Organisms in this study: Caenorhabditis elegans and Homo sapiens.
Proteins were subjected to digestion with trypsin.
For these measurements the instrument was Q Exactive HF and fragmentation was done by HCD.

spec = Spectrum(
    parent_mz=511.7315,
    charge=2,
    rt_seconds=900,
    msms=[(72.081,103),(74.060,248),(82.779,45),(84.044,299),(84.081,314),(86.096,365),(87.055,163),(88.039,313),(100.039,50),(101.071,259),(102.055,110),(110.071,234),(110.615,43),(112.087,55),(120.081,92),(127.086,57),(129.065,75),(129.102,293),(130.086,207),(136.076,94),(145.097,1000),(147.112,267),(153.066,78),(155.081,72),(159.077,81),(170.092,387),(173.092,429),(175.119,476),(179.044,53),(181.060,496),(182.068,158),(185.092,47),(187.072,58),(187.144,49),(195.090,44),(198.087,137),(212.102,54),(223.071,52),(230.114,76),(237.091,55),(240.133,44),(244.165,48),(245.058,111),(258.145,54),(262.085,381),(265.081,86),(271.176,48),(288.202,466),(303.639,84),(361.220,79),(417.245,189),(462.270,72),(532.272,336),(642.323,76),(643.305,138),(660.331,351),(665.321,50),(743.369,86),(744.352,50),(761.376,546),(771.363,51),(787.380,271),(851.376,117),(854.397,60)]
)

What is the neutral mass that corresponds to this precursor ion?
In daltons, 1021.448, from (m/z − 1.00728) × 2.

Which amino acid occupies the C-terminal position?
Arginine [R].

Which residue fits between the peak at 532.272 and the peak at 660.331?
The observed gap, 128.059, agrees with the residue mass of glutamine (Q), 128.059.

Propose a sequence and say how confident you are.
1. NM(+15.99)TQDELR	very high, 99%

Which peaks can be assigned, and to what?
175.119 -> y1, 288.202 -> y2, 417.245 -> y3, 532.272 -> y4, 660.331 -> y5, 761.376 -> y6, 262.085 -> b2, 271.176 -> y2-NH3, 642.323 -> y5-H2O, 643.305 -> y5-NH3, 743.369 -> y6-H2O, 744.352 -> y6-NH3, 198.087 -> b2-CH4SO, 245.058 -> b2-NH3, 87.055 -> a1, 74.060 -> T immonium, 84.044 -> E-H2O immonium, 86.096 -> L/I immonium, 88.039 -> D immonium, 101.071 -> Q immonium, 102.055 -> E immonium, 112.087 -> R-NH3 immonium

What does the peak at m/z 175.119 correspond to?
m/z 175.119 is y1: the last residue (R), charge 1+.

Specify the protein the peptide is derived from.
ELAV-like protein 1 (ELAVL1, Q15717, Homo sapiens), residues 30 to 37.

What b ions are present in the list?
b2.